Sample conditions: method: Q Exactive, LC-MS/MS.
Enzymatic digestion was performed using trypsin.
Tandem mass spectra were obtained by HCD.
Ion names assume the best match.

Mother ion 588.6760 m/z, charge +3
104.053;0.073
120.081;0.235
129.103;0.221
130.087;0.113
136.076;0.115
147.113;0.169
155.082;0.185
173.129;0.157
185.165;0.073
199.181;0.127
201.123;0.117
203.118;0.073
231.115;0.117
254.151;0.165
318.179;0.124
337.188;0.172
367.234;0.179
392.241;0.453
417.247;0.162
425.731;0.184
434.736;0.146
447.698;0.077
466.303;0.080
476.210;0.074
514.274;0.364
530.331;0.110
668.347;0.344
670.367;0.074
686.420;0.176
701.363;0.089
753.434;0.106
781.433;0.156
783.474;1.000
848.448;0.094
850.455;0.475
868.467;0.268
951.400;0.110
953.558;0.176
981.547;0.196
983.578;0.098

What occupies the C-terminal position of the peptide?
K = lysine.

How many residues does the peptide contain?
A total of 18 residues.

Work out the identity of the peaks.
147.113 (y1 +K), 318.179 (y3 +GN), 417.247 (y4 +V), 530.331 (y5 +L), 686.420 (y7 +GV), 783.474 (y8 +P), 392.241 (y8^2+), 514.274 (b5), 668.347 (b7 +PG), 781.433 (b8 +I), 868.467 (b9 +S), 434.736 (b9^2+), 981.547 (b10 +L), 129.103 (y1-18), 130.087 (y1-17), 850.455 (b9-18), 425.731 (b9-18^2+), 753.434 (a8), 953.558 (a10), 155.082 (internal-PG), 173.129 (internal-IS-28), 201.123 (internal-IS), 254.151 (internal-PGV), 367.234 (internal-LPGV), 466.303 (internal-PGVLV)

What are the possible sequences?
ARSQAPGISLPGVLVGNK - 0.99